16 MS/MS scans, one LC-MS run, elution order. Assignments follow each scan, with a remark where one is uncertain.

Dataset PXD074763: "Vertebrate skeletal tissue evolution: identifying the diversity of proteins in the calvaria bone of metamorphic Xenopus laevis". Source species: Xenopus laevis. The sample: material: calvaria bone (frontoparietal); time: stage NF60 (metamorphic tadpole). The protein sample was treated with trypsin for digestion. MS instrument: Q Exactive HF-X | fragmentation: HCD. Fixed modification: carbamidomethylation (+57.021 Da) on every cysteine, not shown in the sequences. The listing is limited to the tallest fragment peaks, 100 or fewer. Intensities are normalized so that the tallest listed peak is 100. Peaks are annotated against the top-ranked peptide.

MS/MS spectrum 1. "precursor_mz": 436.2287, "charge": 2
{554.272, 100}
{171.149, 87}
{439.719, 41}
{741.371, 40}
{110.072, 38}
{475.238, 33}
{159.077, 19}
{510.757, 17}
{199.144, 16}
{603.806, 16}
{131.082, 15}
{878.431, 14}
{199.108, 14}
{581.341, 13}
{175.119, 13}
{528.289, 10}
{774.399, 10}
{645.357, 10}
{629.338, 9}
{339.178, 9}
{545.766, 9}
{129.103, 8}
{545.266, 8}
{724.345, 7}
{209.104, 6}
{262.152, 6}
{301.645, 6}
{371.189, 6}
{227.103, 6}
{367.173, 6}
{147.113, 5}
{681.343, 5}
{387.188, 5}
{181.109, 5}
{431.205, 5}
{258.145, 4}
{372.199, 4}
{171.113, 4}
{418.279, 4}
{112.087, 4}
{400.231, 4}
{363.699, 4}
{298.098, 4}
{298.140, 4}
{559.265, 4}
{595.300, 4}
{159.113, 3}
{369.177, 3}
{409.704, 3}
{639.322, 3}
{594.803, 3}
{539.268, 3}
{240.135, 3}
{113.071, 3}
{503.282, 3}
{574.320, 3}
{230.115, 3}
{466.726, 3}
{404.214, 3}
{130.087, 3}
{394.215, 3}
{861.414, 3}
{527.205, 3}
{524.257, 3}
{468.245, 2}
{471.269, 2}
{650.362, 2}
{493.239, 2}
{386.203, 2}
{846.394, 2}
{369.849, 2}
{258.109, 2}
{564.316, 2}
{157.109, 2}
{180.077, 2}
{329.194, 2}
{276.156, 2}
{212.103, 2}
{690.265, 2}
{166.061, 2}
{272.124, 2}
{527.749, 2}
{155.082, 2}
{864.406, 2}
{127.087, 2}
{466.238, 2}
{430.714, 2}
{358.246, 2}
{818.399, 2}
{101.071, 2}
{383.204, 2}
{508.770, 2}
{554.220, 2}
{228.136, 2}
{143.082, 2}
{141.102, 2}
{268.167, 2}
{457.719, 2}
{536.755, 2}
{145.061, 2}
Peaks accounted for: imm. Q (101.071), y1-H2O (129.103), y1-NH3 (130.087), y1 (147.113), a2 (199.108), b2 (227.103), y2-H2O (258.145), y2 (276.156), b3 (298.140), b4 (369.177), y3-H2O (386.203), y3-NH3 (387.188), y3 (404.214), b5 (468.245), y4 (503.282), y5 (574.320), y6 (645.357), y7 (774.399)
Top candidate: PEAAVQEK [good]
Modified residues: none | Intensity explained: 11%

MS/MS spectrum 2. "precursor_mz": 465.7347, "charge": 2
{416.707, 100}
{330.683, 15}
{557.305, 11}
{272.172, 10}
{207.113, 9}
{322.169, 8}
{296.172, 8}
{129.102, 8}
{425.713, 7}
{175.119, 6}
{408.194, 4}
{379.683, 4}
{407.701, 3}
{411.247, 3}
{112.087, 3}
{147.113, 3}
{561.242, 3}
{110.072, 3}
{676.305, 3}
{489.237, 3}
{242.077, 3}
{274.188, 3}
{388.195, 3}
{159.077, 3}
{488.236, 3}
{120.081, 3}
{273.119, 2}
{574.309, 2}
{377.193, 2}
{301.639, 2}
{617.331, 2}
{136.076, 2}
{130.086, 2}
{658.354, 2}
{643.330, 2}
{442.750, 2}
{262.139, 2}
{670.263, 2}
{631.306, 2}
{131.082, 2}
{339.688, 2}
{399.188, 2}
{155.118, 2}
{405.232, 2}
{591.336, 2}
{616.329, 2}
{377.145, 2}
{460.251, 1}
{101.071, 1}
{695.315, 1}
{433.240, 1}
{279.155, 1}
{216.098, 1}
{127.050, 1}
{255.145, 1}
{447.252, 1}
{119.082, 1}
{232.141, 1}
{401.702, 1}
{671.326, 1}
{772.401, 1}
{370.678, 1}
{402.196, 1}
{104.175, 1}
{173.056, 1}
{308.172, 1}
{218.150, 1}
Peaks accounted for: imm. R-NH3 (112.087), a2 (131.082), b2 (159.077), y1 (175.119), b3 (273.119), y2 (274.188), y5(2+) (279.155), y4 (460.251), y5 (557.305), y6 (658.354), y7 (772.401)
Top candidate: TGNTPGEVR [fair]

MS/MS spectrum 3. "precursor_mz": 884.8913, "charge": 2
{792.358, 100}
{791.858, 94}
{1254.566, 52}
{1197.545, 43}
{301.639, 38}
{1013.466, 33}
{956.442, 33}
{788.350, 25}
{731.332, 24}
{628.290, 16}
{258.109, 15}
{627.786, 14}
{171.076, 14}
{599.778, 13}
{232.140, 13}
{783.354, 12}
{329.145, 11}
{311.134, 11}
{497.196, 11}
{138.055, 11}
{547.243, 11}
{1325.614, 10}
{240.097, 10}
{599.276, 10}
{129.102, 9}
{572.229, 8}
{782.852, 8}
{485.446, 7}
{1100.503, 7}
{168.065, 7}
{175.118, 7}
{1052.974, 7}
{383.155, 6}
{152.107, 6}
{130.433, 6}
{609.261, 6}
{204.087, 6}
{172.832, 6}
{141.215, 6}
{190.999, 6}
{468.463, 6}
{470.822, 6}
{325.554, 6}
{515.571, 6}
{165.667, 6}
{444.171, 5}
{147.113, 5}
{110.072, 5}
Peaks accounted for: P[Oxidation]G internal (171.076), y1 (175.118), y2 (232.140), P[Oxidation]GS-H2O internal (240.097), P[Oxidation]GS internal (258.109), P[Oxidation]GSA internal (329.145), b5 (444.171), b6-H2O (497.196), y5 (547.243), b7 (572.229), y13(2+) (599.276), y13(2+) 13C (599.778), y14(2+) (627.786), y14(2+) 13C (628.290), y7 (731.332), y18-H2O(2+) (782.852), y18-H2O(2+) 13C (783.354), y8 (788.350), y18(2+) (791.858), y18(2+) 13C (792.358), y10 (956.442), y11 (1013.466), y12 (1100.503), y13 (1197.545), y14 (1254.566), y15 (1325.614)
Top candidate: GEP[Oxidation]GSAGPSGPAGPSGEEGR [fair]

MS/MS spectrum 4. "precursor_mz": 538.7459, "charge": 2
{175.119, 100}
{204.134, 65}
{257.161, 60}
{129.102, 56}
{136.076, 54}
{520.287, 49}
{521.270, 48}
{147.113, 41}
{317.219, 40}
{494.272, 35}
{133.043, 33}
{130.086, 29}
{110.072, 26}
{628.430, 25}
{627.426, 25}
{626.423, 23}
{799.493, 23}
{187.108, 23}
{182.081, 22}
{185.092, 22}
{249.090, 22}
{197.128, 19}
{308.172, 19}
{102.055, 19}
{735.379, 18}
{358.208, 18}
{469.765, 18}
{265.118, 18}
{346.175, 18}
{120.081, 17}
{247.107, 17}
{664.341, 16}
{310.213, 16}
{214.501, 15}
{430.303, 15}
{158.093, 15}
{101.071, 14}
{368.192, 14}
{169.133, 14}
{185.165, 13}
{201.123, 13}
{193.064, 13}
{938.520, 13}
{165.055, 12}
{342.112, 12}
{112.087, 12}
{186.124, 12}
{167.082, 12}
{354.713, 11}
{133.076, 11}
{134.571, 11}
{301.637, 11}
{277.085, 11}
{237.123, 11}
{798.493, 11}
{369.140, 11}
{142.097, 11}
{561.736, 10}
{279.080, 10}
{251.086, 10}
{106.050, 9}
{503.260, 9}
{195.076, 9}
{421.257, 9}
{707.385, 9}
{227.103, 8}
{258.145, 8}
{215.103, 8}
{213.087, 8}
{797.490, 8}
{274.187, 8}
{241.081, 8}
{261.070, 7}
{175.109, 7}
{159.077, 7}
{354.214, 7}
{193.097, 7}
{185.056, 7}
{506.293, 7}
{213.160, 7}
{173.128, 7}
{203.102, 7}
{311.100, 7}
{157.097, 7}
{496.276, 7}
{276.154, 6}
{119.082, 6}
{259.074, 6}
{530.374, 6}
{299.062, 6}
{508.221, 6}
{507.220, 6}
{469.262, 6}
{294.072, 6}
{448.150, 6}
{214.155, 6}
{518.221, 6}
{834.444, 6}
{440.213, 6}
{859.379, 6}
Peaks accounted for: imm. Q (101.071), imm. H (110.072), imm. C(cam) (133.043), imm. Y (136.076), y1 (182.081), b3 (308.172), y2 (342.112), b7(2+) (368.192), b4 (421.257), b6 (664.341), a7 (707.385), b7 (735.379)
Top candidate: LGHIQDACY [fair]

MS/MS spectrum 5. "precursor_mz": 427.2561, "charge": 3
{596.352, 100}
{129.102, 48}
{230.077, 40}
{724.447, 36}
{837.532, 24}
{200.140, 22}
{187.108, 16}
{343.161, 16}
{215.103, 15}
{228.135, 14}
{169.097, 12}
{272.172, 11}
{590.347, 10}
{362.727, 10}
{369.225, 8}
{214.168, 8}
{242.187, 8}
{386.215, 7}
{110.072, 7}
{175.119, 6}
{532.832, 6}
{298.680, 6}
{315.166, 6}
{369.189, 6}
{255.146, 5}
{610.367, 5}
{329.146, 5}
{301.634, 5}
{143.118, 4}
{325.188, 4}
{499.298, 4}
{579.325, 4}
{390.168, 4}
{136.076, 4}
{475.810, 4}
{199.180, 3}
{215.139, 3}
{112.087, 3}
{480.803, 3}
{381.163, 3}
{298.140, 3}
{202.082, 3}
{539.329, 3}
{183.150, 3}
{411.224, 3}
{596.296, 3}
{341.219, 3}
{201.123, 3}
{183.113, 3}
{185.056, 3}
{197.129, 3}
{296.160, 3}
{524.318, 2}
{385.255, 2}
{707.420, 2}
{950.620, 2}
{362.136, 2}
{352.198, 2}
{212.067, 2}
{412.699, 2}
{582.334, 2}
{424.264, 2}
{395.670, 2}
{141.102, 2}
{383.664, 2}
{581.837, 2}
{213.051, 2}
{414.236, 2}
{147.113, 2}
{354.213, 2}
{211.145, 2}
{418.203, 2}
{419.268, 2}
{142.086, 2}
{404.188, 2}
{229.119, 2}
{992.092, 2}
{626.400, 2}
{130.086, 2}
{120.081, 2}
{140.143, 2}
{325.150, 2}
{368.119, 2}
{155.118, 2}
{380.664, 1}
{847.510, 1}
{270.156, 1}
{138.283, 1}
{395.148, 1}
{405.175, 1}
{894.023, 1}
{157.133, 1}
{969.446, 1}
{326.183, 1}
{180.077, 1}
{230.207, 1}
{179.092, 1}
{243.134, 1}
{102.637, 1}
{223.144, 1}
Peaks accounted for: imm. R-NH3 (112.087), y1 (175.119), PI-CO internal (183.150), a2 (187.108), NI-CO internal (200.140), DN-CO internal (202.082), PI internal (211.145), b2 (215.103), NI internal (228.135), DN internal (230.077), IK internal (242.187), y2-NH3 (255.146), y2 (272.172), y5(2+) (298.680), PIN internal (325.188), b3 (329.146), NII internal (341.219), DNI internal (343.161), y6-NH3(2+) (354.213), y6(2+) (362.727), y3-NH3 (369.189), y3 (386.215), y7(2+) (419.268), y8(2+) (475.810), y4 (499.298), y9-NH3(2+) (524.318), y9(2+) (532.832), y5-NH3 (579.325), y10-NH3(2+) (581.837), y10-NH3(2+) 13C (582.334), y10(2+) (590.347), y5 (596.352), y6-NH3 (707.420), y6 (724.447), y7 (837.532), y8 (950.620)
Top candidate: VDNIIKPINPR picked at isotope +1 [firm]
Modified residues: none | Intensity explained: 66%

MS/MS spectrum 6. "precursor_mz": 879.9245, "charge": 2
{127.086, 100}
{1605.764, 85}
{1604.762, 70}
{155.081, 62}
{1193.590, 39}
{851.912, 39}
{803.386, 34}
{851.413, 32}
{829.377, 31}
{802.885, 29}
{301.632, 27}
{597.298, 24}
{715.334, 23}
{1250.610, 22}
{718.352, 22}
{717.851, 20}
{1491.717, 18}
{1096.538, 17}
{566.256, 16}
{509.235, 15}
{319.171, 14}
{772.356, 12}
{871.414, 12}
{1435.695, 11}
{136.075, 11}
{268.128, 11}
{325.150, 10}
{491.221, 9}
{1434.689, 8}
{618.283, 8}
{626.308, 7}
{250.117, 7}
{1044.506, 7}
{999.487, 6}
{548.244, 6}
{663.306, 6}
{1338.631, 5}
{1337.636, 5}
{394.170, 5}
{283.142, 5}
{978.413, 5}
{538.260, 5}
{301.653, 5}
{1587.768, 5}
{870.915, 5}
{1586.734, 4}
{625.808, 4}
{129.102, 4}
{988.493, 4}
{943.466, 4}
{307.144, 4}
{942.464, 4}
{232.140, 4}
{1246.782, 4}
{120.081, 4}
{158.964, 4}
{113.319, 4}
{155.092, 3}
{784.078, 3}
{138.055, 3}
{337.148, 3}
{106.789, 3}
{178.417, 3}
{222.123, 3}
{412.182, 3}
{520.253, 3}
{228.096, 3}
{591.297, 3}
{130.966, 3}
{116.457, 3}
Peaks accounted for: a2 (127.086), b2 (155.081), y2 (232.140), b3-H2O (250.117), b3 (268.128), y3 (319.171), b4 (325.150), P[Oxidation]GPSG internal (412.182), b6-H2O (491.221), b6 (509.235), a7 (538.260), b7-H2O (548.244), b7 (566.256), y13(2+) (597.298), y6 (618.283), y14(2+) (625.808), b8 (663.306), y7 (715.334), y16(2+) (717.851), y16(2+) 13C (718.352), y8 (772.356), y18(2+) (802.885), y18(2+) 13C (803.386), y9 (829.377), y19(2+) (851.413), y19(2+) 13C (851.912), prec-H2O(2+) (870.915), prec-NH3(2+) (871.414), y10 (942.464), y10 13C (943.466), y11 (999.487), b13 (1044.506), y12 (1096.538), y13 (1193.590), y14 (1250.610), y15 (1337.636), y15 13C (1338.631), y16 (1434.689), y16 13C (1435.695), y17 (1491.717), y18 (1604.762), y18 13C (1605.764)
Top candidate: GPP[Oxidation]GPSGPPGLGGPP[Oxidation]GESGR [fair]

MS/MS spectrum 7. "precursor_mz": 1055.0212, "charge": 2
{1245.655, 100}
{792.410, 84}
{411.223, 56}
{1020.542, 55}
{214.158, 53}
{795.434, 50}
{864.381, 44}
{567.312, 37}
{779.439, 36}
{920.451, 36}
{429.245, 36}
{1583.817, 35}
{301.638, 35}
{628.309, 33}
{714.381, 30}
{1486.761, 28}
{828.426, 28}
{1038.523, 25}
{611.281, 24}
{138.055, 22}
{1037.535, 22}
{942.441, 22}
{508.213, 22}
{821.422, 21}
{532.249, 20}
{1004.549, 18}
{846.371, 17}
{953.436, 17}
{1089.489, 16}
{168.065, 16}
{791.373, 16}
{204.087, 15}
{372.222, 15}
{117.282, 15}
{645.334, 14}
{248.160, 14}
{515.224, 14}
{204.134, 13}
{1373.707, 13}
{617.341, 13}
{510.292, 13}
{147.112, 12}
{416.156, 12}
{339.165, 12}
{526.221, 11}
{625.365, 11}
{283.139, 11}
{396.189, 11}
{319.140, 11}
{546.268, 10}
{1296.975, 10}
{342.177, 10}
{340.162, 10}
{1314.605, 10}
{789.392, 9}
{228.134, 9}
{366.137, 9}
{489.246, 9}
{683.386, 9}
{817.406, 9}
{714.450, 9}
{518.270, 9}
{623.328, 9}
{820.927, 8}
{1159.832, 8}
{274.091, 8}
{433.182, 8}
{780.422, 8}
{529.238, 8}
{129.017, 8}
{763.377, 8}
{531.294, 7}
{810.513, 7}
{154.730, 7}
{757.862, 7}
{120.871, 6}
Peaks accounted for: y1 (147.112), y2 (204.134), GGPA internal (283.139), AGPP[Oxidation] internal (339.165), y4 (372.222), P[Oxidation]GAPG internal (396.189), y5 (429.245), b7-H2O (508.213), b7 (526.221), y15(2+) (623.328), y7 (625.365), y19(2+) (792.410), y9 (795.434), y20(2+) (820.927), b11-H2O (846.371), b11 (864.381), y12 (1020.542), b14 (1089.489), y15 (1245.655), b17 (1314.605), y17 (1373.707), y18 (1486.761), y19 (1583.817)
Top candidate: GEGGPAGPP[Oxidation]GAPGAPGAP[Oxidation]GPVGPAGK [speculative]

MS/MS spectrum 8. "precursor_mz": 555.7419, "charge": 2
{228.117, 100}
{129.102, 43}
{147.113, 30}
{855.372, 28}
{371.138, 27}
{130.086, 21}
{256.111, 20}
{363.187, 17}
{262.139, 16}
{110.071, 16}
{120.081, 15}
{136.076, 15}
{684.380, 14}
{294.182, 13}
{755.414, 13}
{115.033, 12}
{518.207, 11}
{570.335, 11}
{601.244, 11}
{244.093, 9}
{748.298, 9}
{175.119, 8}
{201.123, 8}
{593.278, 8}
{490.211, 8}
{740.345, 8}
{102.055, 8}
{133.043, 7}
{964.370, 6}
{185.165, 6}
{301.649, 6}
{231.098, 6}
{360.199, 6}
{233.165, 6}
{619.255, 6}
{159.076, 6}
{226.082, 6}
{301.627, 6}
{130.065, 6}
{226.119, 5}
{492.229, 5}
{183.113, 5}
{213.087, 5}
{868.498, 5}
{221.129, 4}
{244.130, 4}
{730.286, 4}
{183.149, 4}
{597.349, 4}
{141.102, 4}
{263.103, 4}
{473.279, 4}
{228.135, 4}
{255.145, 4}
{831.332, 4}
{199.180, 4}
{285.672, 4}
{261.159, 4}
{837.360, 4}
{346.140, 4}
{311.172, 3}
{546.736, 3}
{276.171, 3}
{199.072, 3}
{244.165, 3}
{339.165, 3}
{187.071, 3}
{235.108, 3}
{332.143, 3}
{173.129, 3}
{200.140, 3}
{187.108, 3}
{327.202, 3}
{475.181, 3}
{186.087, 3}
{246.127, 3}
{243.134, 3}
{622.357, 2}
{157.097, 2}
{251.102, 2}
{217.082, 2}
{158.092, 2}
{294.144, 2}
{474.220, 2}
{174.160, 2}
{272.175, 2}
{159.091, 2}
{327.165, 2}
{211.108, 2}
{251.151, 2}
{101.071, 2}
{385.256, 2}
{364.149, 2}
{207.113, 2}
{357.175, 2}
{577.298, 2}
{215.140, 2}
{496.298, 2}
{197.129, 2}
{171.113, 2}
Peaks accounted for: none
Top candidate: no confident match

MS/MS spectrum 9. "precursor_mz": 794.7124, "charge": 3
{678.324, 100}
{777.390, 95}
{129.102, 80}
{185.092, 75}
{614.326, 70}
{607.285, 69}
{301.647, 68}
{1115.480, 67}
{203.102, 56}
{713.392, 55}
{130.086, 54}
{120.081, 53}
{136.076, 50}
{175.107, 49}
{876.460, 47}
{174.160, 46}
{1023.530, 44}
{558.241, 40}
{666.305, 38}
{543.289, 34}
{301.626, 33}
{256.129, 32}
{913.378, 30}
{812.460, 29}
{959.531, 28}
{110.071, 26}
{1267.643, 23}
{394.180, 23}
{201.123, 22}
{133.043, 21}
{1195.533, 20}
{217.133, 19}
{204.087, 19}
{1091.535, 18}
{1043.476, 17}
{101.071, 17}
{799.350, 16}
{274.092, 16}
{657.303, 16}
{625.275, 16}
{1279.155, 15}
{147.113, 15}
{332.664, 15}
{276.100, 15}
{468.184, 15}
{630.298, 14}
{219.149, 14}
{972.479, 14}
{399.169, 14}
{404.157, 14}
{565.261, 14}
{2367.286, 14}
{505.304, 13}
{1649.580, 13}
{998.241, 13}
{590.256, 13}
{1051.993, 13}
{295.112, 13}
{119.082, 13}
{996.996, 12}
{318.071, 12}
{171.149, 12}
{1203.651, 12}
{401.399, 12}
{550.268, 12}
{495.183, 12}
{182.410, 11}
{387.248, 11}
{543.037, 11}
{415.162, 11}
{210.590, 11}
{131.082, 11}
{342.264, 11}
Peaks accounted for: imm. Q (101.071), imm. H (110.071), imm. F (120.081), y1-H2O (129.102), y1-NH3 (130.086), imm. C(cam) (133.043), y1 (147.113), a2 (175.107), b2-H2O (185.092), IS internal (201.123), b2 (203.102), b3-H2O (256.129), M[Oxidation]Q internal (276.100), M[Oxidation]QQ internal (404.157), SEHN internal (468.184), y5-CH4SO (543.289), y4 (550.268), b10(2+) (558.241), y5-NH3 (590.256), y5 (607.285), y6-CH4SO (614.326), b6-H2O (630.298), y6 (678.324), y7-CH4SO (713.392), y7 (777.390), y8-CH4SO (812.460), y8 (876.460), y9-CH4SO (959.531), y9 (1023.530), b10 (1115.480), y11-CH4SO (1203.651), y11 (1267.643)
Top candidate: TTATCISEHNPFFVVAGM[Oxidation]QQK [good]
Modified residues: oxidation on M18 | Intensity explained: 63% | Protein: Vitamin K-dependent protein Z (proz.L, A0A1L8HH14)

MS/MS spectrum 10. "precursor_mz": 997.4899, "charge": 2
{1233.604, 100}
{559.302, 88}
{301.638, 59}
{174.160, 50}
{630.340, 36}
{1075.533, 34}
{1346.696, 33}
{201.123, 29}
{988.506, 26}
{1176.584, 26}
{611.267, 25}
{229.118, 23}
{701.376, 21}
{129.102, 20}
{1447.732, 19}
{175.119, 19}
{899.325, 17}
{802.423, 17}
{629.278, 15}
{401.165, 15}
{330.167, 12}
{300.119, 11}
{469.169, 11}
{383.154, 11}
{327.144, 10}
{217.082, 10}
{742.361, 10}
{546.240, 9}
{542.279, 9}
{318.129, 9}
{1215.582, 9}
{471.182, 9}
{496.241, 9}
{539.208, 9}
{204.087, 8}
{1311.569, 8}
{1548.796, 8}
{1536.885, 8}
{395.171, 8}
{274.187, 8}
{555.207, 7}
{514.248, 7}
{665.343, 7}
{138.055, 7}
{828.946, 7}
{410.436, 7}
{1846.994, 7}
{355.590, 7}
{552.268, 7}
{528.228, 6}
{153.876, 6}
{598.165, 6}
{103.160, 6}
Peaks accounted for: y1 (175.119), a2 (201.123), TD internal (217.082), b2 (229.118), y2 (274.187), TDT-H2O internal (300.119), TDT internal (318.129), b3 (330.167), b5-H2O (528.228), y5-NH3 (542.279), b5 (546.240), y5 (559.302), b6-H2O (629.278), y6 (630.340), y7 (701.376), b7-H2O (742.361), y8 (802.423), y9 (988.506), y10 (1075.533), y11 (1176.584), y12 (1233.604), y13 (1346.696), y14 (1447.732), y15 (1548.796)
Top candidate: DITDTTIGTSWTAAPGMVR picked at isotope +1 [firm]
Modified residues: none | Intensity explained: 61%

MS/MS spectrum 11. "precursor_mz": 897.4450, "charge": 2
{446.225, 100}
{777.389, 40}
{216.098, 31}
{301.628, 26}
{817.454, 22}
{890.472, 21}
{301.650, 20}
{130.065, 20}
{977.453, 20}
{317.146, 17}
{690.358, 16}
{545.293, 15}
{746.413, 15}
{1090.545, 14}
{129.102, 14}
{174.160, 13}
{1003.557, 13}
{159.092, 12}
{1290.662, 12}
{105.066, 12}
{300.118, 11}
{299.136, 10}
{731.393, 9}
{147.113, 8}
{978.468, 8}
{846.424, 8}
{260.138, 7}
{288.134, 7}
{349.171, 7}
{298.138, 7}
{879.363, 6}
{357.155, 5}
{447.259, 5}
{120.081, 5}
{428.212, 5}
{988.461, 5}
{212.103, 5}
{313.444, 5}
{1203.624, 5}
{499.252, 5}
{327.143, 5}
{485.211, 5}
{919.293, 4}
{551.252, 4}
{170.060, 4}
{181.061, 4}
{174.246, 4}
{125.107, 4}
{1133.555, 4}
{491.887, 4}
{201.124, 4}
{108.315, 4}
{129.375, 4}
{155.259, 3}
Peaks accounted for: y1-H2O (129.102), y1 (147.113), imm. W (159.092), SL internal (201.124), b2 (216.098), TW-CO internal (260.138), TW internal (288.134), b3-H2O (299.136), b3-NH3 (300.118), b3 (317.146), y3 (349.171), y4-H2O (428.212), y4 (446.225), b4-H2O (485.211), y5 (545.293), y7 (731.393), y8 (846.424), y9 (977.453), y10 (1090.545), y11 (1203.624), y12 (1290.662)
Top candidate: SQTWSLIMDSVVPSDK picked at isotope +1 [firm]
Modified residues: none | Intensity explained: 50%

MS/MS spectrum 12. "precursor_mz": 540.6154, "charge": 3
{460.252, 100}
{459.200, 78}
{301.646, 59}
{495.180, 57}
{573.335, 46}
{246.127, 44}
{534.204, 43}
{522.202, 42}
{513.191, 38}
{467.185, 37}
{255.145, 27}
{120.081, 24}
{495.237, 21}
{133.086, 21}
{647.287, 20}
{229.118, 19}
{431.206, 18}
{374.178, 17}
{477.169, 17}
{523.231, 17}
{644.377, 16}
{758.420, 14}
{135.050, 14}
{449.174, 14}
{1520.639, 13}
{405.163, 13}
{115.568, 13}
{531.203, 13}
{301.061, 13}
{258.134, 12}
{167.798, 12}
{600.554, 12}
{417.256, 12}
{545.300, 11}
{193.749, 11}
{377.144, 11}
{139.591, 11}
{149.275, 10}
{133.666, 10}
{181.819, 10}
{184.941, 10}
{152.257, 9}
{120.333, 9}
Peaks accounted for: a2 (246.127), y2-NH3 (255.145), b3 (405.163), y4 (460.252), b4 (534.204), y5 (573.335), y6 (644.377), b5 (647.287), y7 (758.420)
Top candidate: CIMEILTNAISTPR picked at isotope +1 [tentative] / CIMEILTNALSTPR picked at isotope +1 [tentative]

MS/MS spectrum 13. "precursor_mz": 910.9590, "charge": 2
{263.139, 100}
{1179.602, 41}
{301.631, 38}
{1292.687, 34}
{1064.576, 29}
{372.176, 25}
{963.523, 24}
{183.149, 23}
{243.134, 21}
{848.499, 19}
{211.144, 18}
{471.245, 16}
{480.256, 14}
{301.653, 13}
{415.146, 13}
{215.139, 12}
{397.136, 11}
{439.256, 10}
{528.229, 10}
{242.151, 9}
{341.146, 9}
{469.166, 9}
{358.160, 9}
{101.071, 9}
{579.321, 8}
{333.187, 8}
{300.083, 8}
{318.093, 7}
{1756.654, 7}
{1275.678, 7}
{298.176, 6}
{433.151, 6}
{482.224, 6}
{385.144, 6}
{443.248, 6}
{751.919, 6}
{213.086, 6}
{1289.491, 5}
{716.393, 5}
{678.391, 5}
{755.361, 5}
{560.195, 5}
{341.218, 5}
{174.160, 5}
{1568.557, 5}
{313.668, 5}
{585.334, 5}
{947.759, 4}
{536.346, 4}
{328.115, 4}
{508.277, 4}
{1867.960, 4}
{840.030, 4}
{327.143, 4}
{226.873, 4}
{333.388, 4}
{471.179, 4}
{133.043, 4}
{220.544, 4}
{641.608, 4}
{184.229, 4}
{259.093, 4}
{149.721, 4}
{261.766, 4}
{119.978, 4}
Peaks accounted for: SPI internal (298.176), b3-H2O (300.083), b3 (318.093), y3 (333.187), b4-H2O (397.136), b4 (415.146), PIID internal (439.256), IIDT internal (443.248), y4 (480.256), b5 (528.229), y5 (579.321), y6 (678.391), y14(2+) (751.919), y8 (848.499), y9 (963.523), y10 (1064.576), y11 (1179.602), y12 (1292.687)
Top candidate: DDSPIIDTN[Deamidated]GIVVFGTR picked at isotope +1 [good]
Modified residues: deamidation on N9 | Intensity explained: 36%

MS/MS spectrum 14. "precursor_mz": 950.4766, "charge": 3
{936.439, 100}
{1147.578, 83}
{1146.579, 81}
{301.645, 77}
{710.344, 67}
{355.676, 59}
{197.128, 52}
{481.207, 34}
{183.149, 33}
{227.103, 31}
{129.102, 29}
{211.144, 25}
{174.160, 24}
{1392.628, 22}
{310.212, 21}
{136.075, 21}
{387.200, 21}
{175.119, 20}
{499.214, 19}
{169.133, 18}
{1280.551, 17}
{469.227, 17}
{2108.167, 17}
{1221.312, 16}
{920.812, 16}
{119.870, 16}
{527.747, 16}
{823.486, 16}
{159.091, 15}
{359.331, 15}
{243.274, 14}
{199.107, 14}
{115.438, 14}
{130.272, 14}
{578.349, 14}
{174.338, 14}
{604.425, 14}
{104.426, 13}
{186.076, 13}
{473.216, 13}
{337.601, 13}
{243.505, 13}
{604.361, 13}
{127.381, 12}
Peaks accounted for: imm. Y (136.075), imm. W (159.091), y1 (175.119), IPV internal (310.212), y6(2+) (355.676), y3 (387.200), EEIP internal (469.227), y4-NH3 (499.214), y6 (710.344), y8 (936.439), y10 (1146.579), y10 13C (1147.578), b11 (1392.628)
Top candidate: IYDGEEWKEEIPVLPIPEPPEPDR picked at isotope +2 [good]
Modified residues: none | Intensity explained: 46% | Protein: F5/8 type C domain-containing protein (aebp1.L, A0A974HU55)

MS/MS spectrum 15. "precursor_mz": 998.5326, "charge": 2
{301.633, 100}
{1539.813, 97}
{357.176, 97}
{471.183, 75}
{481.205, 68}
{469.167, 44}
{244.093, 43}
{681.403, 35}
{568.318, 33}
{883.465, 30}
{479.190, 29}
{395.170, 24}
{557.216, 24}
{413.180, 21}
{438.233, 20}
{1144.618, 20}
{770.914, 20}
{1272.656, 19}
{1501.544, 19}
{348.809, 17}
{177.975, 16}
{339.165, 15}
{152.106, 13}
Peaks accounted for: b2 (244.093), b3-H2O (339.165), b3 (357.176), b4-H2O (438.233), y6 (568.318), y7 (681.403), y9 (883.465), y12 (1272.656), y15 (1539.813)
Top candidate: QDIVPGIEFISDLPAAPGR picked at isotope +1 [good]
Modified residues: none | Intensity explained: 44% | Protein: Golgi integral membrane protein 4 isoform X1 (LOC108696552, A0A1L8FM38)

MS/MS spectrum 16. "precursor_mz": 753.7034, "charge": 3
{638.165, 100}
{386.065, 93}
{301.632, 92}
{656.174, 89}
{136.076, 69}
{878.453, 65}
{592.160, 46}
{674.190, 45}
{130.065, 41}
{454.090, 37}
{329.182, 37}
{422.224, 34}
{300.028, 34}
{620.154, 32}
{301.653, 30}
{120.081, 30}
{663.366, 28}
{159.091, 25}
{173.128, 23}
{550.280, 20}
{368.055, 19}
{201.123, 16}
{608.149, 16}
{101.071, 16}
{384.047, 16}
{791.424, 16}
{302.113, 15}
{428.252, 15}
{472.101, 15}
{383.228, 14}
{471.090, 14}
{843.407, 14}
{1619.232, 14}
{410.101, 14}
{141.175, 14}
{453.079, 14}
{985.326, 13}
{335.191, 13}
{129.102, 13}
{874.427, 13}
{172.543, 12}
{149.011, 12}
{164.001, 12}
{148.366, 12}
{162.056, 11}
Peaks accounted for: imm. Q (101.071), imm. F (120.081), y1-H2O (129.102), imm. Y (136.076), imm. W (159.091), a2 (173.128), b2 (201.123), b3 (329.182), y3 (335.191), y4 (422.224), b4 (428.252), y5 (550.280), y6 (663.366), y7 (791.424), y8 (878.453)
Top candidate: TVQVAN[Deamidated]GFWDYVSQLQSSTK [good]
Modified residues: deamidation on N6 | Intensity explained: 32%